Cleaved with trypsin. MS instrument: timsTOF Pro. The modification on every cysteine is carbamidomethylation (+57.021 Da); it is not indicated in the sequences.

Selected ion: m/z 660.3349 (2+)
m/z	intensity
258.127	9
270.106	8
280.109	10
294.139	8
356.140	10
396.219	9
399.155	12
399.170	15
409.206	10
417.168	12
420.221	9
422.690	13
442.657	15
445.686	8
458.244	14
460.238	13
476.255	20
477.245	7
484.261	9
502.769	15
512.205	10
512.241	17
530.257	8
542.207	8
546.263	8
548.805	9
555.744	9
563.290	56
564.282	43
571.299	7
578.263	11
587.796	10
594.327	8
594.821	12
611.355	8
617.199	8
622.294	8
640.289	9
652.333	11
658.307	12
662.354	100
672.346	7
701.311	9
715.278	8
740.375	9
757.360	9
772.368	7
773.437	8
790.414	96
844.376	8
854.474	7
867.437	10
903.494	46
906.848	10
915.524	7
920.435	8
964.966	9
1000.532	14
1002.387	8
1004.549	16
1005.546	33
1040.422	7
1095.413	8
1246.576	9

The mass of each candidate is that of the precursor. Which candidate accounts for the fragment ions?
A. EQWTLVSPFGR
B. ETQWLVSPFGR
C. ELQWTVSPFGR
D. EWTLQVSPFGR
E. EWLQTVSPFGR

Candidate D.

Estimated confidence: 99%
Assigned peaks:
399.170	b3-H2O
417.168	b3
458.244	y4-H2O
476.255	y4
502.769	y9++
512.241	b4-H2O
530.257	b4
546.263	y5-NH3
563.290	y5
658.307	b5
662.354	y6
790.414	y7
903.494	y8
1004.549	y9